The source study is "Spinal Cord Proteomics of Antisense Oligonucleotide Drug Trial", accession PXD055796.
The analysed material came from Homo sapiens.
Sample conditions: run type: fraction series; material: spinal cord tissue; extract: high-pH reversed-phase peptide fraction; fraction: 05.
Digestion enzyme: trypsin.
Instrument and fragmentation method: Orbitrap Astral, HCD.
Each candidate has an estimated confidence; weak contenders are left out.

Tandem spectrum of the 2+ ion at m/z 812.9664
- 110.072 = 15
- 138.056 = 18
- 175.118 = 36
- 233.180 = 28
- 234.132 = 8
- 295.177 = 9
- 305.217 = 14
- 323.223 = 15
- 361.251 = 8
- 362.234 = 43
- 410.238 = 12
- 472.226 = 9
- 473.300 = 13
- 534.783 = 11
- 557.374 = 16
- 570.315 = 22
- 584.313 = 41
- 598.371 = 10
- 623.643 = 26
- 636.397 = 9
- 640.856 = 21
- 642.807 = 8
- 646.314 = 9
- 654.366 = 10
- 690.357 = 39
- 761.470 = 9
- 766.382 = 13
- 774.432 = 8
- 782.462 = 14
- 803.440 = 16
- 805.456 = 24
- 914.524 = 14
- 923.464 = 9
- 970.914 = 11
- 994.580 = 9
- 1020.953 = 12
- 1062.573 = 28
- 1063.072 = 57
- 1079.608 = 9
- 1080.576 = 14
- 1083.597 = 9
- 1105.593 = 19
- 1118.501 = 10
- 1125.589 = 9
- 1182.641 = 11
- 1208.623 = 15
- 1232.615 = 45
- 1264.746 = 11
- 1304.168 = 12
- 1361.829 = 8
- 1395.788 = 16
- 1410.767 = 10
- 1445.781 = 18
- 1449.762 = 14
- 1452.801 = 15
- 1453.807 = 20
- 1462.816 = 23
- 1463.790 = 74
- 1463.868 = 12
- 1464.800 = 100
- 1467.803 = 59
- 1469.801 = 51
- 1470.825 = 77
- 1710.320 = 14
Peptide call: (+304.21)-PC(+57.02)QLHQVIVAR [0.99]
PTMs: a TMTpro tag on the N-terminus and carbamidomethylation on C2
Monoisotopic mass: 1623.9204 Da
Precursor mass error: -1.3 ppm
Matched intensity: 17%
Protein: Calpain-2 catalytic subunit (CAPN2, P17655)
Neutral mass: 1623.918 Da
Specificity: one end was not made by the enzyme
Fragment ions: 584.313 -> b7^2+; 690.357 -> b3; 175.118 -> y1; 805.456 -> y7-NH3; 640.856 -> b8^2+; 557.374 -> y5; 803.440 -> b4; 110.072 -> immonium H; 534.783 -> b6^2+; 923.464 -> b5-NH3